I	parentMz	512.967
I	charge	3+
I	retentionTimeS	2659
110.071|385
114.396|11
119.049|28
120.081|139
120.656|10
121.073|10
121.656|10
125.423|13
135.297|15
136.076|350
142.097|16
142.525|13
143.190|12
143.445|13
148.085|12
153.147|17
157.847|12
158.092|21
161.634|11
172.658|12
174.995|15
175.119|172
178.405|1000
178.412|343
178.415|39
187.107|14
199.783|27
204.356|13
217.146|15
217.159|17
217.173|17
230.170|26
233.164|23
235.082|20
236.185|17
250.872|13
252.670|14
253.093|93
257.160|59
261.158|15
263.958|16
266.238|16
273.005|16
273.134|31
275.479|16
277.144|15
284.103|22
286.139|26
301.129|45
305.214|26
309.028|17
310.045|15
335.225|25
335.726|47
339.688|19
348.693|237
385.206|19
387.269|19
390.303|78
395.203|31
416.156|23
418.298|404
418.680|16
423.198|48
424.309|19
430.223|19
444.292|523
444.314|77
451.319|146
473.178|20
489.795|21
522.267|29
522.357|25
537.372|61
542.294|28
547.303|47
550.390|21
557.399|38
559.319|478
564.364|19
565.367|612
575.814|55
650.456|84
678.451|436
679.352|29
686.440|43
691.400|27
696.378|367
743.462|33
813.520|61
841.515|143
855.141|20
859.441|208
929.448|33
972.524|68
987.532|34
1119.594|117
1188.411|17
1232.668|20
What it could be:
1. (tmtpro)-IFLYHDGLVR (high)
Modifications: a TMTpro tag on the N-terminus; Bond coverage: 8 of 9; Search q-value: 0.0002; Protein: Tubulin polyglutamylase TTLL7 (TTLL7, Q6ZT98); Protein's organism: Homo sapiens; Observed mass: 1535.879 Da
Marked peaks: 175.119 y1+; 387.269 y3+; 444.292 y4+; 559.319 y5+; 696.378 y6+; 348.693 y6++; 859.441 y7+; 430.223 y7++; 972.524 y8+; 1119.594 y9+; 418.298 b1+; 565.367 b2+; 678.451 b3+; 841.515 b4+; 489.795 b5++; 547.303 b6++; 575.814 b7++; 158.092 y1-NH3+; 257.160 y2-NH3+; 542.294 y5-NH3+; 679.352 y6-NH3+; 339.688 y6-H2O++; 390.303 a1+; 537.372 a2+; 650.456 a3+; 813.520 a4+; 233.164 int. FL-CO; 253.093 int. HD; 261.158 int. FL; 273.134 int. YH-CO; 286.139 int. DGL; 301.129 int. YH; 385.206 int. DGLV; 416.156 int. YHD; 423.198 int. HDGL; 473.178 int. YHDG; 110.071 imm H; 120.081 imm F; 136.076 imm Y; 305.214 intact tag

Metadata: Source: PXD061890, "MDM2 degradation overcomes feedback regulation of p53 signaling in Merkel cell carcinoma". The sample under study is from Homo sapiens. Proteins were digested with trypsin. Run on Orbitrap Fusion Lumos, fragmented with HCD.